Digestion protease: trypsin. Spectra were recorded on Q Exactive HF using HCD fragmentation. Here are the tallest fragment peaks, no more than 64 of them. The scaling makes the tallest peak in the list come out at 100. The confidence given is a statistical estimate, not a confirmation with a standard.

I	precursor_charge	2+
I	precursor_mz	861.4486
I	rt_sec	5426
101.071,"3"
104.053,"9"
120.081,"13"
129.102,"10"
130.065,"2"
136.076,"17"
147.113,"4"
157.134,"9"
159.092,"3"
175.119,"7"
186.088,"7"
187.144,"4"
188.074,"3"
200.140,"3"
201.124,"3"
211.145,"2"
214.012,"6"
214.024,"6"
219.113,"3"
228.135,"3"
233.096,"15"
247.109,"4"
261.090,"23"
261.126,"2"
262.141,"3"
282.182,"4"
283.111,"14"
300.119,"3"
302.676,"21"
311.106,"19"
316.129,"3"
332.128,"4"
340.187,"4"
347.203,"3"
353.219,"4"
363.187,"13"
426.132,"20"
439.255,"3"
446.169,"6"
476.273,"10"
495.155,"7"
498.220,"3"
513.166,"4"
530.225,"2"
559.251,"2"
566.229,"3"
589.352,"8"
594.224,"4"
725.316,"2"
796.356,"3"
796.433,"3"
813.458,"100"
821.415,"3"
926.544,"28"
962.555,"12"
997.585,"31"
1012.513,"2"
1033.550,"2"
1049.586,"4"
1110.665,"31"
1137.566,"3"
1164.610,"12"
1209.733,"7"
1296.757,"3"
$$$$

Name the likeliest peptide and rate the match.
M(ox)YDSVLALPGALQATR
Reliability: confident
Other contenders: -

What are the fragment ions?
  813.46 y8
  997.59 y10
  1110.67 y11
  926.54 y9
  426.13 b3
  311.11 b2
  136.08 imm Y
  283.11 a2
  104.05 imm M
  175.12 y1
  1209.73 y12
  495.16 b4-H2O
  282.18 internal ALP
  594.22 b5-H2O
  513.17 b4
  247.11 b2-CH4SO
  1296.76 y13
  347.20 y3
  101.07 imm Q
  796.36 b7
  796.43 y8-NH3
  211.15 internal LP
  725.32 b6